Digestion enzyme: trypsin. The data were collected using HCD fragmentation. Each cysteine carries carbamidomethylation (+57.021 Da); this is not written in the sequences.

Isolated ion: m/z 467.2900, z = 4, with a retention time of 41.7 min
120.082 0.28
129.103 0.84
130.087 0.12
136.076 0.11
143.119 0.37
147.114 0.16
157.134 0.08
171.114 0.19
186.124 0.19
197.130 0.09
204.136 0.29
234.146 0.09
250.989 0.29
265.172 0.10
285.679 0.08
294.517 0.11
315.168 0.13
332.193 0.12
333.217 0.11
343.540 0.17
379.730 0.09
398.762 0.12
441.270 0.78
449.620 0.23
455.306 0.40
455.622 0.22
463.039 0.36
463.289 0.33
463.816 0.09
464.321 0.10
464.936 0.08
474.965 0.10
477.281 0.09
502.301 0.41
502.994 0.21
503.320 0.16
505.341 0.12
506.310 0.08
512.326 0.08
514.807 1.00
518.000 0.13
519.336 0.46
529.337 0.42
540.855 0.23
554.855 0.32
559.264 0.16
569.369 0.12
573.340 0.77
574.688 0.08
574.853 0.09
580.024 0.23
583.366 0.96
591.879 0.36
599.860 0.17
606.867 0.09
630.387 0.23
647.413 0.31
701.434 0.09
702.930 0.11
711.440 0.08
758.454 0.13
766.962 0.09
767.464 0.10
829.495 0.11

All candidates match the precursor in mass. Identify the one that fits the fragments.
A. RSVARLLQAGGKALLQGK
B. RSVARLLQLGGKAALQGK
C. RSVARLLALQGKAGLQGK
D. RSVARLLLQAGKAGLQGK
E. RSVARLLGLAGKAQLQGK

Selected: D, RSVARLLLQAGKAGLQGK.

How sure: fairly confident
Matched peaks: y(1)-H2O = 129.10, y(1)-NH3 = 130.09, internal VA-CO = 143.12, y(1) = 147.11, internal VA = 171.11, y(2)-H2O = 186.12, y(2) = 204.14, b(5)++ = 285.68, y(3)-NH3 = 315.17, y(3) = 332.19, b(6)-H2O++ = 333.22, y(8)++ = 379.73, b(7)++ = 398.76, b(8)++ = 455.31, b(13)+++ = 455.62, parent-NH3++++ = 463.04, parent-NH3++++ isotope = 463.29, y(5) = 502.30, b(15)+++ = 512.33, b(9)++ = 519.34, b(10)++ = 554.86, y(6) = 573.34, b(11)-NH3++ = 574.85, b(11)++ = 583.37, b(12)++ = 647.41, y(7) = 701.43, b(14)-NH3++ = 702.93, b(14)++ = 711.44, y(8) = 758.45, y(9) = 829.50